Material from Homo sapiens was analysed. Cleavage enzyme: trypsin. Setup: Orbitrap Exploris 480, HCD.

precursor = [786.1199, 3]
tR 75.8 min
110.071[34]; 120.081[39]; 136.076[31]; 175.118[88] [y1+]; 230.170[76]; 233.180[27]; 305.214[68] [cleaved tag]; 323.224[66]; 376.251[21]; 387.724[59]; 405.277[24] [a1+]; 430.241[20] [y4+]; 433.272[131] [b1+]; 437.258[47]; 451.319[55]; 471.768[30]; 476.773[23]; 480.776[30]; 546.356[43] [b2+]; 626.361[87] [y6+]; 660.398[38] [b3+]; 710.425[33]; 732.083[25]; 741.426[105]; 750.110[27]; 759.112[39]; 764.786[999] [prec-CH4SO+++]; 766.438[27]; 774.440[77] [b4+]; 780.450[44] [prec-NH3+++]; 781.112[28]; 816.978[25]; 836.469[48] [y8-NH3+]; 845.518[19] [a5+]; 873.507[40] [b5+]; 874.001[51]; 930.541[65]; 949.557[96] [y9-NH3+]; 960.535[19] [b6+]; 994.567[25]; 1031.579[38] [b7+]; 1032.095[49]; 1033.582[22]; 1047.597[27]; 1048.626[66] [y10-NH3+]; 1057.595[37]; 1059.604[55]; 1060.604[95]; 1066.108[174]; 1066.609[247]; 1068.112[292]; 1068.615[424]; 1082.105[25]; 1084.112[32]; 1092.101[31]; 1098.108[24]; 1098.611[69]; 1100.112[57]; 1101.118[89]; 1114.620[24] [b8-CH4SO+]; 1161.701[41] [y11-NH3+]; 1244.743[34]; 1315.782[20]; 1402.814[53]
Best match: (tmtpro)-QINNVSAM(ox)LVLARPVTGPR
Match probability: 0.99
Mods: a TMTpro tag on the N-terminus and oxidation on M8 | Elemental formula: C96[13C]7H179N29[15N]2O29S | Calculated mass: 2355.3381 Da | Mass error: -0.1 ppm | Explained intensity: 41% | Bonds covered: 10 of 18 | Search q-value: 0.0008 | Protein match: EGF-containing fibulin-like extracellular matrix protein 2 (EFEMP2, O95967) | Protein's organism: Homo sapiens | Measured neutral mass: 2355.338 Da